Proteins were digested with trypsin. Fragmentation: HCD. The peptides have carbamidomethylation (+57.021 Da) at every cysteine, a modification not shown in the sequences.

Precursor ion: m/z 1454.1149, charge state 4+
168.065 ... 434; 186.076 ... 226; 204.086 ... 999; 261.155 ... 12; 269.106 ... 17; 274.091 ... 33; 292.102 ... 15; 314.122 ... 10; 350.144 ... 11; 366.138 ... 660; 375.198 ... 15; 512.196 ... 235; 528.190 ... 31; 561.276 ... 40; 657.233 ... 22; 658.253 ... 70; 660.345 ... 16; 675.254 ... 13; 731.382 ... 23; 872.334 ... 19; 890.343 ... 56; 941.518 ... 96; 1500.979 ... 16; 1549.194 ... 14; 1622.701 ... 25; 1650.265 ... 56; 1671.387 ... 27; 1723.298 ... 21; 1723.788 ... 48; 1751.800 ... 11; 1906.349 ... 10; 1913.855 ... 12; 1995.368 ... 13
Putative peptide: MHYDQSQPPYYN(+2715.96)VTAM(+15.99)NVPIAVWNGGK selected as M+1 [very likely, 90%]
Molecular formula: C243H371N43O116S2
Theoretical neutral mass: 5811.3895 Da
Backbone bonds with an ion: 9 of 26
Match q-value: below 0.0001
Interpreted peaks: y3 at 261.16; y4 at 375.20; y5 at 561.28; y6 at 660.35; y7 at 731.38; y9 at 941.52; b2 at 269.11; b5 at 675.25; b7 at 890.34; b7-H2O at 872.33; ox HexNAc-2H2O at 168.07; ox HexNAc-H2O at 186.08; ox HexNAc at 204.09; ox NeuAc-H2O at 274.09; ox NeuAc at 292.10; ox HexHexNAc at 366.14; ox HexHexNAcFuc at 512.20; ox Hex2HexNAc at 528.19; ox HexHexNAcNeuAc at 657.23; Y1^2 at 1650.27; Y1+Fuc^2 at 1723.30; Y2^2 at 1751.80; Y4^2 at 1913.86; Y1+Fuc^2 M+1 at 1723.79